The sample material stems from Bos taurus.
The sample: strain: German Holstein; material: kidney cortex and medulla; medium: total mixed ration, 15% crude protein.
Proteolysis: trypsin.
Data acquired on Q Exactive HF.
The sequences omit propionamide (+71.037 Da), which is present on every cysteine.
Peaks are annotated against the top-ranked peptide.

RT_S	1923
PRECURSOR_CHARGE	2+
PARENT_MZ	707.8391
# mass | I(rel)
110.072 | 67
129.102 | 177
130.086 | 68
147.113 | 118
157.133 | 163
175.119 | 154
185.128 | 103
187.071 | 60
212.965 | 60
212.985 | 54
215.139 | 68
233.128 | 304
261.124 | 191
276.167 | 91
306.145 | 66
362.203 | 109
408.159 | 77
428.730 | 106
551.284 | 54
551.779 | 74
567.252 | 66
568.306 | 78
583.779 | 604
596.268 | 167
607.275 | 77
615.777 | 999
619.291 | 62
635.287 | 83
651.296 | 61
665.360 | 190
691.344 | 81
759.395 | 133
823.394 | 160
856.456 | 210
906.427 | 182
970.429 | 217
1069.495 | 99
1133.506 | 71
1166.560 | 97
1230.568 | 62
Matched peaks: 615.78 -> y10^2 | 583.78 -> y10-CH4SO^2 | 233.13 -> internal-PY-CO | 970.43 -> y8 | 261.12 -> internal-PY | 906.43 -> b8 | 129.10 -> y1-H2O | 596.27 -> y5 | 157.13 -> a2 | 823.39 -> y7 | 759.40 -> y7-CH4SO | 147.11 -> y1 | 362.20 -> y3 | 185.13 -> b2 | 1069.50 -> y9-CH4SO | 635.29 -> internal-PYM[Oxidation]NL | 691.34 -> y6-H2O | 408.16 -> internal-PYM[Oxidation] | 1133.51 -> y9 | 130.09 -> y1-NH3 | 567.25 -> y9^2 | 651.30 -> y11^2
ID: LAPYM[Oxidation]NLSM[Oxidation]SQK
Match confidence: almost certain
Other contenders: none close
Modified residues: oxidation on M5 and oxidation on M9
Elemental formula: C60H99N15O20S2
Monoisotopic mass: 1413.6632 Da
Matched intensity: 72%
Bond coverage: 9 of 11
Measured neutral mass: 1413.664 Da
Stretches of unproven order: N6-L7, S10-Q11